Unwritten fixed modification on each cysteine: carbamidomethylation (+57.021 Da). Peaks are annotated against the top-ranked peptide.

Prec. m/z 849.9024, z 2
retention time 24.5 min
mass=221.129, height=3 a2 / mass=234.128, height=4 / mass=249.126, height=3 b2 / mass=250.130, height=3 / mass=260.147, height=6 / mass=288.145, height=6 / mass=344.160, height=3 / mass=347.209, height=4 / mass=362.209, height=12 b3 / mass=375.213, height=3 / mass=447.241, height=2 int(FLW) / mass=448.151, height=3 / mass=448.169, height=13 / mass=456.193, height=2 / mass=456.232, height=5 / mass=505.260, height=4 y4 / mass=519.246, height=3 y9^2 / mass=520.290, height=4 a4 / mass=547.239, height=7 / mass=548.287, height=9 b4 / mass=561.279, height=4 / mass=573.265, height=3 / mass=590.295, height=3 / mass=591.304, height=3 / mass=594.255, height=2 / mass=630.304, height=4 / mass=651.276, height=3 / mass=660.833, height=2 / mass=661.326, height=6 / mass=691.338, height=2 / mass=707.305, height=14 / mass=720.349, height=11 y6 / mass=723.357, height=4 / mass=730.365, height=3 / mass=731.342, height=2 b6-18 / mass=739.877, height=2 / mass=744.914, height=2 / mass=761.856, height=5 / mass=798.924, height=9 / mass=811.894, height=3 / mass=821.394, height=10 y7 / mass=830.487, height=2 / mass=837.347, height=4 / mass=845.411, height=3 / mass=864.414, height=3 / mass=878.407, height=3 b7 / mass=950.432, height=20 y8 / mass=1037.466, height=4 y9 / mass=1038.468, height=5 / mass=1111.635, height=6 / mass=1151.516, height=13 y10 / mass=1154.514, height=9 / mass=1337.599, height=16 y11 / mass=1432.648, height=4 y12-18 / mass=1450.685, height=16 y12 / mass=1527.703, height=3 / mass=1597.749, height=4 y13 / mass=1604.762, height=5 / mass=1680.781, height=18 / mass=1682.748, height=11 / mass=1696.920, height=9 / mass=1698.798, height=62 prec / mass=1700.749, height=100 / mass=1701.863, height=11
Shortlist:
1. TFLWNSETSQCLGR (99%)
Elemental formula: C73H111N21O24S; Calculated monoisotopic mass: 1697.7832 Da; Error: +4.2 ppm; Matched intensity: 39%; Residues whose order the peaks leave open: S9-Q10, C11-R14

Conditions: The protease used was trypsin. Source instrument: timsTOF Pro.